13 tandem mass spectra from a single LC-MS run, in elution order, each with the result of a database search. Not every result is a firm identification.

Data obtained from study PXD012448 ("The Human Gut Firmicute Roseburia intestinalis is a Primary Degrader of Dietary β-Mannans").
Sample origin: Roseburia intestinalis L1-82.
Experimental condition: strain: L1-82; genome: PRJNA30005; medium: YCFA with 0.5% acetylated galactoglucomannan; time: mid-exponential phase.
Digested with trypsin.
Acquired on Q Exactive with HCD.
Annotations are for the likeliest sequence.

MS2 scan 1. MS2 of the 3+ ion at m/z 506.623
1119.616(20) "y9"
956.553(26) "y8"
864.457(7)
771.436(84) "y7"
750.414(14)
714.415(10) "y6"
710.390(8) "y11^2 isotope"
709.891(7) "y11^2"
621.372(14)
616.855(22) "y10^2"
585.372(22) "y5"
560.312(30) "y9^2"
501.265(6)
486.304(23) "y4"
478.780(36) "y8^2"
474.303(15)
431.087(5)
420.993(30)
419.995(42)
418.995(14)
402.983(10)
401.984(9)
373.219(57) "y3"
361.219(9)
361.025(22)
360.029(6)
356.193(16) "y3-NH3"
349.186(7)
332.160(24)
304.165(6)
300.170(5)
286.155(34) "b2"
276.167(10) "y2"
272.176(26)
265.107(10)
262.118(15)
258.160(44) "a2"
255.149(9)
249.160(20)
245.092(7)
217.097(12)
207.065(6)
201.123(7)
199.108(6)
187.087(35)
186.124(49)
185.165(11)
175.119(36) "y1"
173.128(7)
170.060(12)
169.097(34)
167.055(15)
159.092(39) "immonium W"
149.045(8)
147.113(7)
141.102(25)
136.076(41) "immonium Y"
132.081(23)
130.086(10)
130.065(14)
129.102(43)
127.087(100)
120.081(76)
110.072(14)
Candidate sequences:
#1 VWIYK(+57.02)GEVLPTR, fairly high, 90%
Elemental formula: C72H112N18O18
Calculated monoisotopic mass: 1516.8402 Da
Matched intensity: 40%
Protein's organism: Roseburia intestinalis

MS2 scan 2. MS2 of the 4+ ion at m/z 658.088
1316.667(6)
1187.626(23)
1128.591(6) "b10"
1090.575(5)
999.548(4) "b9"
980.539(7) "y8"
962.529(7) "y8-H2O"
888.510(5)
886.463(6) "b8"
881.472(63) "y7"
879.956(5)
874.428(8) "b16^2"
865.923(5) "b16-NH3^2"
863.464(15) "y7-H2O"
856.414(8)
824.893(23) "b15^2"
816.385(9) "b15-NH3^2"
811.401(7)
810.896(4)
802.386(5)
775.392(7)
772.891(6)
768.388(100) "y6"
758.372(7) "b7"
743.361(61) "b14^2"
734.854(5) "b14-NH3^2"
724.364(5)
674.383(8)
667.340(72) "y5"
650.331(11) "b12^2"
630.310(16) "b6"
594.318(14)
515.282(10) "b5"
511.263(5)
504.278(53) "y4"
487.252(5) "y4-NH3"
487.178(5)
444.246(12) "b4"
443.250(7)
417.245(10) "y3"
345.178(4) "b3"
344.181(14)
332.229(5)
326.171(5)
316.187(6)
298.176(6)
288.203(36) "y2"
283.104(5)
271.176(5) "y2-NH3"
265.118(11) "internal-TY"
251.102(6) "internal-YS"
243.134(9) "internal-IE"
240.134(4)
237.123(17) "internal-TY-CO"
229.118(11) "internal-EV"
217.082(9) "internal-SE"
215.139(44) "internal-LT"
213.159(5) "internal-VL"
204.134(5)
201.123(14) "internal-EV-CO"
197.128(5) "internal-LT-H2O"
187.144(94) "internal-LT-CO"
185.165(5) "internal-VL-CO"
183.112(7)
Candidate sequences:
#1 KSEVADQKIEGNADYVLTYSEIR with an M+1 precursor, high, 99%
Elemental formula: C114H182N30O41
Calculated monoisotopic mass: 2627.3079 Da
Matched intensity: 81%
Protein's organism: Roseburia intestinalis

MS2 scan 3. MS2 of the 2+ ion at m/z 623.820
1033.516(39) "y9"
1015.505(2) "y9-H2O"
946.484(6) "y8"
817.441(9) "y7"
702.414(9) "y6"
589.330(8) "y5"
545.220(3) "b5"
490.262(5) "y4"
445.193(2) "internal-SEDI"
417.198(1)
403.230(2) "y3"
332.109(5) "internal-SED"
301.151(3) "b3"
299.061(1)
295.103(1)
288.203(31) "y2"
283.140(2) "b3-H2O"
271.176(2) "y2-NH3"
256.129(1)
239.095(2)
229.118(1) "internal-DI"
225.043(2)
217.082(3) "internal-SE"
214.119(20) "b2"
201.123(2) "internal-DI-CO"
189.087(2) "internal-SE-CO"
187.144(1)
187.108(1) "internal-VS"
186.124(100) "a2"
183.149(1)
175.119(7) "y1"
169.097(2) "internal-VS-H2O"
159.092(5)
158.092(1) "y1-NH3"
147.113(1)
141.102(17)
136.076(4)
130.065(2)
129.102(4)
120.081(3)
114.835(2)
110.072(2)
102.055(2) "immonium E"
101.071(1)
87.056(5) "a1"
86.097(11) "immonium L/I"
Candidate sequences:
#1 (+57.02)-GVSEDIVSDLR, medium, 65%
#2 other, very low, 35%

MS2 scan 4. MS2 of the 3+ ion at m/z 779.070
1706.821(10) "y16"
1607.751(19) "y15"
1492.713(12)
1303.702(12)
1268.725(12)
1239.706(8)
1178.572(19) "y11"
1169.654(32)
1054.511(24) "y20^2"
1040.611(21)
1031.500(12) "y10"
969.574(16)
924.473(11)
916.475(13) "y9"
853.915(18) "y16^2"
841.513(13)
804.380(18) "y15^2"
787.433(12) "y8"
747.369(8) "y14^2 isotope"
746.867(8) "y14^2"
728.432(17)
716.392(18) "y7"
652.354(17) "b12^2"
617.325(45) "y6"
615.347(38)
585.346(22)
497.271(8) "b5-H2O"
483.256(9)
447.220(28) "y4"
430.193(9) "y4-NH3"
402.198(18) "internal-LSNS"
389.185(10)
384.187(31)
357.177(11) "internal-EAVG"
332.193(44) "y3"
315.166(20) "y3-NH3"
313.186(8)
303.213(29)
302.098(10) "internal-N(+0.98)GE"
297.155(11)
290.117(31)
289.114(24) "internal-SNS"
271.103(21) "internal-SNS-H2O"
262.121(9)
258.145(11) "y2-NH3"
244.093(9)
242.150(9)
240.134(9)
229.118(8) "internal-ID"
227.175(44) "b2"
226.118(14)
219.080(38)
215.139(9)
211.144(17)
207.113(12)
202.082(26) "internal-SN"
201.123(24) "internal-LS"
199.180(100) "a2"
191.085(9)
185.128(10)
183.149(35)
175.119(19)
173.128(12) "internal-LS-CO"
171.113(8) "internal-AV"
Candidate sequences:
#1 ILSNSIVN(+0.98)GEKFDEAVGIDGQK with an M+1 precursor, fairly high, 90%
Elemental formula: C101H164N26O37
Calculated monoisotopic mass: 2333.1751 Da
Matched intensity: 55%
Protein's organism: Roseburia intestinalis

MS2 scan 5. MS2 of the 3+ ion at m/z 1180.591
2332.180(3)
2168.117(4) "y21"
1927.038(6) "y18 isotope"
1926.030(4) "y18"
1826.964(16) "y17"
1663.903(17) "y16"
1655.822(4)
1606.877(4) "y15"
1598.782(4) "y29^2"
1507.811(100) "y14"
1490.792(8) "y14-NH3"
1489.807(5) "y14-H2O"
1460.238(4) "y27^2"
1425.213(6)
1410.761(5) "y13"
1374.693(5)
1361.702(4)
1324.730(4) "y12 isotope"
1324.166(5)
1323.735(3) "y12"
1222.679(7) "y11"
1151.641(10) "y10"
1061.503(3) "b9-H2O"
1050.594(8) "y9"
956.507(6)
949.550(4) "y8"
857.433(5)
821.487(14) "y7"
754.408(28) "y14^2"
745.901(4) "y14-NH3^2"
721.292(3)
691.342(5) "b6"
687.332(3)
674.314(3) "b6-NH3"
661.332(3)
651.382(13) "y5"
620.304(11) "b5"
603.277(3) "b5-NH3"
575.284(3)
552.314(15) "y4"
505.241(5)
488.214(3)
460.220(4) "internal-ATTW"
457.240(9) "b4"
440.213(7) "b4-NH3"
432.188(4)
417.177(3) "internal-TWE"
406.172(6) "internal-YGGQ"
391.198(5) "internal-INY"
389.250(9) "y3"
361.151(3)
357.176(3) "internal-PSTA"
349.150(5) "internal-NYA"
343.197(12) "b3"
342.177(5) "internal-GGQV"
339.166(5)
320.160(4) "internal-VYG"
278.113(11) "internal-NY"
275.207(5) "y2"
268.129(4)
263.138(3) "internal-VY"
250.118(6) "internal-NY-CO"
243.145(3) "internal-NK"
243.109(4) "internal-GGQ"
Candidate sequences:
#1 TQINYATTWEYGGQVYGVPSTATTQGIVYNKK with an M+1 precursor, low, 55%
#2 TQINYATTWEYGGQ(+0.98)VYGVPSTATTQGIVYNKK, low, 45%
Either deamidation, or the instrument picked a heavier isotope.
Protein's organism: Roseburia intestinalis

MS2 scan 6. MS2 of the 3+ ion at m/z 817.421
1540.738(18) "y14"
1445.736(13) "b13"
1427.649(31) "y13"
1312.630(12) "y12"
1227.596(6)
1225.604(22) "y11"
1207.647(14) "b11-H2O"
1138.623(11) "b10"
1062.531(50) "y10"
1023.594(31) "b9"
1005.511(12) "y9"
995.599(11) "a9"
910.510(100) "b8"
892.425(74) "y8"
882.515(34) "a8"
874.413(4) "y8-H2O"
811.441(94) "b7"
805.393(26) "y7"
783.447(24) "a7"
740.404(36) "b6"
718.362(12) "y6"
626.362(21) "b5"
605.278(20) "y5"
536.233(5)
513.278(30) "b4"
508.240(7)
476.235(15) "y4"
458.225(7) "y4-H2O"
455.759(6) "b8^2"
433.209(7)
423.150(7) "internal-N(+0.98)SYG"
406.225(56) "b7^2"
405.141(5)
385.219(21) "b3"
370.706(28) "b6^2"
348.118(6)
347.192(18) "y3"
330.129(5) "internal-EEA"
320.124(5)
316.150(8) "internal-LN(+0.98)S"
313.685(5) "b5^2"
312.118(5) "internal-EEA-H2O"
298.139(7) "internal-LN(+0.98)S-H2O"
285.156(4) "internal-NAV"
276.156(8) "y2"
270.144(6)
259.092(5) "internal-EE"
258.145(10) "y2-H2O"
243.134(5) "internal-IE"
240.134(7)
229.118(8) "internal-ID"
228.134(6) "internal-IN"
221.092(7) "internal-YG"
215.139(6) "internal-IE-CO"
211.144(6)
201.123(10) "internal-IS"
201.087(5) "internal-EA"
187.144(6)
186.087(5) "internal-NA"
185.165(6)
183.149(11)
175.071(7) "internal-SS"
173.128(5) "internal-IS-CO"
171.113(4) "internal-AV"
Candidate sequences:
#1 RIDQINAVLN(+0.98)SYGISSIEEAEK, high, 99%
Elemental formula: C105H172N28O39
Calculated monoisotopic mass: 2449.2336 Da
Matched intensity: 92%
Protein's organism: Roseburia intestinalis

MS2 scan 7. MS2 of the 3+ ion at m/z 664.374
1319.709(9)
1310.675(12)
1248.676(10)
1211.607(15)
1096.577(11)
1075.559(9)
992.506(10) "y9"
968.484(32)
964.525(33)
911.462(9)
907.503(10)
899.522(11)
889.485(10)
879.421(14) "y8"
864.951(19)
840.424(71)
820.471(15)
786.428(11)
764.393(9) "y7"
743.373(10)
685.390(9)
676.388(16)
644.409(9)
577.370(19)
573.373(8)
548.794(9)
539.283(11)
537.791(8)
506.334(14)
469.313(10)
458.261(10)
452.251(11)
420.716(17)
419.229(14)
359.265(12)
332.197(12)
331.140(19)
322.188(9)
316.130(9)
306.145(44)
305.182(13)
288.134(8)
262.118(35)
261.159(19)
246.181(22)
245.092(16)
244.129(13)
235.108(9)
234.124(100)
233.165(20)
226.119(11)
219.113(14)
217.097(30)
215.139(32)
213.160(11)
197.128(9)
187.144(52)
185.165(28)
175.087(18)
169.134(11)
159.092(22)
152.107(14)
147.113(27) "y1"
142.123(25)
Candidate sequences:
#1 SKKPTVLMILDGFGLNEK with an M+1 precursor, low, 60%
#2 other, low, 40%

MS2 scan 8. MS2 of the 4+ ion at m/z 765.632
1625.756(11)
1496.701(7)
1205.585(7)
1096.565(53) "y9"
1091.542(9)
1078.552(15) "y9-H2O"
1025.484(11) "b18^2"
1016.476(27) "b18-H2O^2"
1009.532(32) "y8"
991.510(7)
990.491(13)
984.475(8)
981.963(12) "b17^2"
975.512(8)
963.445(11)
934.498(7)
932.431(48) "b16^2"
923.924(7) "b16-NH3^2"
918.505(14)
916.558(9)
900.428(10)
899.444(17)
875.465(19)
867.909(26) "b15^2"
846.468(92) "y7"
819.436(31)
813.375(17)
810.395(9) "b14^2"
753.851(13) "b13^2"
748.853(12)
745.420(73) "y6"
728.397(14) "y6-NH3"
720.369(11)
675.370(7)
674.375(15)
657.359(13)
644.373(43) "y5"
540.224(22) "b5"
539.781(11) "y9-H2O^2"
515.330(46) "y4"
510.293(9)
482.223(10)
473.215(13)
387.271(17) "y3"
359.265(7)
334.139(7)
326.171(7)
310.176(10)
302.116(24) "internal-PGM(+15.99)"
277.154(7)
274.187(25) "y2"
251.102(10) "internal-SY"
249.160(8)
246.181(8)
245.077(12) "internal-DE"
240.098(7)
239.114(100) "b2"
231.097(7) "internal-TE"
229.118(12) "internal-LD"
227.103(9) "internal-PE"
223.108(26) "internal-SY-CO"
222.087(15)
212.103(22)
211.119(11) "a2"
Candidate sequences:
#1 THPGM(+15.99)PELNDREILDEVSYTTEQIVR with an M+1 precursor, high, 98%
Elemental formula: C130H208N36O47S
Calculated monoisotopic mass: 3057.4713 Da
Matched intensity: 67%
Protein's organism: Roseburia intestinalis

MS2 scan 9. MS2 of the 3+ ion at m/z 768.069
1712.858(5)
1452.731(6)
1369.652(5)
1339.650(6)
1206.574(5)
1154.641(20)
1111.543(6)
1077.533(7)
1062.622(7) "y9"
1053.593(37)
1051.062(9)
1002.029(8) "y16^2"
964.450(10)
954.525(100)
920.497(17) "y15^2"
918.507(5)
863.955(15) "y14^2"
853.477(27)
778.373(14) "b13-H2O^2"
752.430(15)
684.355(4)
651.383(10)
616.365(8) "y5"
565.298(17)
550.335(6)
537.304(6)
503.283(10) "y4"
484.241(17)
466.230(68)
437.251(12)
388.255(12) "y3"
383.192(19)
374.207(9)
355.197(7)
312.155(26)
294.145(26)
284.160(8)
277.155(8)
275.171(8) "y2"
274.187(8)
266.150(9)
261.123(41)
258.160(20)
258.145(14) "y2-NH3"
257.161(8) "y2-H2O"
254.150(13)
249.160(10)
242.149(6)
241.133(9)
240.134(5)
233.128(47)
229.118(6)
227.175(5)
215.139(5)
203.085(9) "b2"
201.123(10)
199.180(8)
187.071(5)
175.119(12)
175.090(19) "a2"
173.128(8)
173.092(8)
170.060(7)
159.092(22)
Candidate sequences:
#1 MAPYIYTERN(+0.98)GIYIIDLQK, fairly high, 95%
Elemental formula: C106H164N24O31S
Calculated monoisotopic mass: 2301.1715 Da
Matched intensity: 16%
Protein's organism: Roseburia intestinalis

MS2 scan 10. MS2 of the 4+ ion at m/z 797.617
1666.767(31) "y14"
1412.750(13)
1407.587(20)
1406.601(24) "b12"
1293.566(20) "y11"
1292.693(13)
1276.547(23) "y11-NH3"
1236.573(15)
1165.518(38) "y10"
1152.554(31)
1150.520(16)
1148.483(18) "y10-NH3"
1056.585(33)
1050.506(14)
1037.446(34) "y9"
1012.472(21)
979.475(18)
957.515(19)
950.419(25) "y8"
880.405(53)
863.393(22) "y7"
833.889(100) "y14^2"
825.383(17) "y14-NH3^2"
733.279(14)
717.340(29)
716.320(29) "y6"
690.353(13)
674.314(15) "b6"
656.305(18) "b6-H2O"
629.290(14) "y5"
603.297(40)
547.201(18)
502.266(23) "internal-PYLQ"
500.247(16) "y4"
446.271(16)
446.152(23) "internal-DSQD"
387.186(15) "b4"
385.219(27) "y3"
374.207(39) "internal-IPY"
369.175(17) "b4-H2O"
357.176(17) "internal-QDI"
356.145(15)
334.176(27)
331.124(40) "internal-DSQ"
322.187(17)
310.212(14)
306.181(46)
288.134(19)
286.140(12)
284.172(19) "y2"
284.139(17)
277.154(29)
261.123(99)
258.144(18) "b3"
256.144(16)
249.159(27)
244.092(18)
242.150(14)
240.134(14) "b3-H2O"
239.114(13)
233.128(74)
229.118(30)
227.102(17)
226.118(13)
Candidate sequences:
#1 LGSEWTWTDSQDIPYLQQSSFSEDTHK with an M+2 precursor, fairly high, 90%
#2 LGSEWTWTDSQ(+0.98)DIPYLQQSSFSEDTHK with an M+1 precursor, very low, 5%
Either deamidation, or the instrument picked a heavier isotope.
Elemental formula: C141H201N35O50
Calculated monoisotopic mass: 3184.4262 Da
Matched intensity: 43%

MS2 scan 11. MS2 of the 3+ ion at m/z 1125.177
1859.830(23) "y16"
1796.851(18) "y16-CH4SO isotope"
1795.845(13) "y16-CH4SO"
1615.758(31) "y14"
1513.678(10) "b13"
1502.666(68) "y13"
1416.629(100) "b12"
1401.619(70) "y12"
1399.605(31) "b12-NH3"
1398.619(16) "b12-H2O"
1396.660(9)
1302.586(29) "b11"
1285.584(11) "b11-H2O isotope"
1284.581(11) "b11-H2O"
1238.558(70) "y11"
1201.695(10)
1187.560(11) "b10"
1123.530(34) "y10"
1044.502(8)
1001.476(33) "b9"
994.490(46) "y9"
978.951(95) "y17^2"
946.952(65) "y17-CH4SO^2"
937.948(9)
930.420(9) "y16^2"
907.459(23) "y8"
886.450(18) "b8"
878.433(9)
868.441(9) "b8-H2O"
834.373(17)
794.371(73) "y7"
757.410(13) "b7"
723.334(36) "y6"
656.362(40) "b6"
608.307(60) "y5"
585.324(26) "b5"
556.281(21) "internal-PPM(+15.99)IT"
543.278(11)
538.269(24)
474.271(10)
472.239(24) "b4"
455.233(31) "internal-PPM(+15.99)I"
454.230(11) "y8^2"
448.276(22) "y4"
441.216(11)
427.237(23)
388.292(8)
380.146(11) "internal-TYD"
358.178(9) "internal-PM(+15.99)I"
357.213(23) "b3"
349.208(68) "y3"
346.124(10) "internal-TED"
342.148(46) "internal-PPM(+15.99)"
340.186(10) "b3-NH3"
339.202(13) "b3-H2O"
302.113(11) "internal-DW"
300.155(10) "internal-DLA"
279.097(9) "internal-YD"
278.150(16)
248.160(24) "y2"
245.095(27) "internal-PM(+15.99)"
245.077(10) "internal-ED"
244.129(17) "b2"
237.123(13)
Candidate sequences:
#1 DKLDLATEDWDNPPM(+15.99)ITYDESIADC(+57.02)VTTK with an M+1 precursor, high, 99%
Elemental formula: C144H222N34O55S2
Calculated monoisotopic mass: 3371.5061 Da
Matched intensity: 89%

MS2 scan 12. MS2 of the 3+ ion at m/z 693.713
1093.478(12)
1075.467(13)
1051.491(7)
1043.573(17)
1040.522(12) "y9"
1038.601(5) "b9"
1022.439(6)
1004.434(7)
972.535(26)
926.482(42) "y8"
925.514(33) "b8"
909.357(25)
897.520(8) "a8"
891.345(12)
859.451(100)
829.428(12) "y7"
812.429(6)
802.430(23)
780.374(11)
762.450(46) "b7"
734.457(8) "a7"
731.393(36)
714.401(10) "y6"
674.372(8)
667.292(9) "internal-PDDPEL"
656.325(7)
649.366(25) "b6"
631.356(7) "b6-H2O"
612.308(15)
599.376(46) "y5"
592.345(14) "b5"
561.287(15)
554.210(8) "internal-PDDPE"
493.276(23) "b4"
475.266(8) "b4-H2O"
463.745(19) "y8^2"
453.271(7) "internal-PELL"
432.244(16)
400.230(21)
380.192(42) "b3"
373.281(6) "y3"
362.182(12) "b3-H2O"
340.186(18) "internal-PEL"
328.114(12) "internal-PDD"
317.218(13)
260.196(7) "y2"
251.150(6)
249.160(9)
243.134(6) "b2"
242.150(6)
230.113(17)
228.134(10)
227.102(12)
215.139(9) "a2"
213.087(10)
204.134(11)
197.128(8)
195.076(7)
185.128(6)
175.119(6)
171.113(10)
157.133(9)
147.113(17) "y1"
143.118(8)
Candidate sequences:
#1 EIHIVGLYINPDDPELLK with an M+1 precursor, high, 99%
Elemental formula: C96H152N22O29
Calculated monoisotopic mass: 2077.1096 Da
Matched intensity: 47%

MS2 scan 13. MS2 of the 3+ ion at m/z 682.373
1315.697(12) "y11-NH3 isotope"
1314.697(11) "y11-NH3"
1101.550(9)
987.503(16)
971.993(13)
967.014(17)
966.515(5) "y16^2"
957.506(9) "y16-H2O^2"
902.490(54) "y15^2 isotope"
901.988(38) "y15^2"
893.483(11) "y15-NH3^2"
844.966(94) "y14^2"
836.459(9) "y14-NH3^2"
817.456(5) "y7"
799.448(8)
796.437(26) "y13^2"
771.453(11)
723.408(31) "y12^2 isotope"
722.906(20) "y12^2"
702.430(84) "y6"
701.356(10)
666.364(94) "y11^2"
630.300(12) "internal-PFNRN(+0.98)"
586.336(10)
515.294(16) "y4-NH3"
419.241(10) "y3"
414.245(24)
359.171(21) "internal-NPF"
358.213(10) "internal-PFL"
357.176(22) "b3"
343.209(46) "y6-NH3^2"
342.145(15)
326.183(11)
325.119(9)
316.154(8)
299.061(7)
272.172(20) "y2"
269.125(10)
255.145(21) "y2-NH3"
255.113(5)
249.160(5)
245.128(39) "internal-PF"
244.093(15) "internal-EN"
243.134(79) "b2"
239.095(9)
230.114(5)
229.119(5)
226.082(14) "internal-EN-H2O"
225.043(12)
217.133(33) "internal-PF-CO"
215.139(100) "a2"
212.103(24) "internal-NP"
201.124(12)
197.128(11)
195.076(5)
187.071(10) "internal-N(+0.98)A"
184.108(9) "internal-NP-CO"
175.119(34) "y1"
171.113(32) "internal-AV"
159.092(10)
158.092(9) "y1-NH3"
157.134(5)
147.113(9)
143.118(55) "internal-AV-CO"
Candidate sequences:
#1 IENPFLPFNRN(+0.98)AVLFPR, high, 98%
Elemental formula: C97H145N25O24
Calculated monoisotopic mass: 2044.0894 Da
Matched intensity: 81%